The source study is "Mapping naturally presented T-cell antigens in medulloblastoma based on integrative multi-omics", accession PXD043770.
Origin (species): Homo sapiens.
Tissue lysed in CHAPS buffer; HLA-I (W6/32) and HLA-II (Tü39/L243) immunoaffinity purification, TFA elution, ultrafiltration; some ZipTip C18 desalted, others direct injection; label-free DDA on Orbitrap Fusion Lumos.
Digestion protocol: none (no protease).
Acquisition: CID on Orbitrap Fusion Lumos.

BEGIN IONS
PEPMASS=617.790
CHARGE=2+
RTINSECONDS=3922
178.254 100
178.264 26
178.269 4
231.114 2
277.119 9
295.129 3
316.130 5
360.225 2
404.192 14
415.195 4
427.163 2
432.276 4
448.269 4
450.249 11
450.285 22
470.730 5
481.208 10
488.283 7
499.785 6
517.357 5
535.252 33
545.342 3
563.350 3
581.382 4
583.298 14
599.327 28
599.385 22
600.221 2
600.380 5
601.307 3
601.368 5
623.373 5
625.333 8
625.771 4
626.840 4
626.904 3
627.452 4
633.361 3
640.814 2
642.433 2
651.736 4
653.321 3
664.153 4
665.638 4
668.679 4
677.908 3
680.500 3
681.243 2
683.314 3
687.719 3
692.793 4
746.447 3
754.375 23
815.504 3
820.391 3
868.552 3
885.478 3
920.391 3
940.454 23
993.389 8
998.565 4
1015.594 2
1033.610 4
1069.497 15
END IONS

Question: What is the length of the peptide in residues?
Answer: Peptide length = 9 residues.

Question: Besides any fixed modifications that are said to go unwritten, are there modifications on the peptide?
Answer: Modifications to report: none.

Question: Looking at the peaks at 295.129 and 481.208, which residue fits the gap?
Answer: The separation is 186.079, consistent with tryptophan (W) at residue mass 186.079.

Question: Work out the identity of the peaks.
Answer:
295.129 y_2 +EF
481.208 y_3 +W
820.391 y_6 +PIE
415.195 b_3 +REE
625.333 b_5 +PI
754.375 b_6 +E
940.454 b_7 +W
470.730 b_7++
1069.497 b_8 +E
535.252 b_8++
277.119 y_2-H2O

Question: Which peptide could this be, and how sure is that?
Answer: {"REEPIEWEF": "confident"}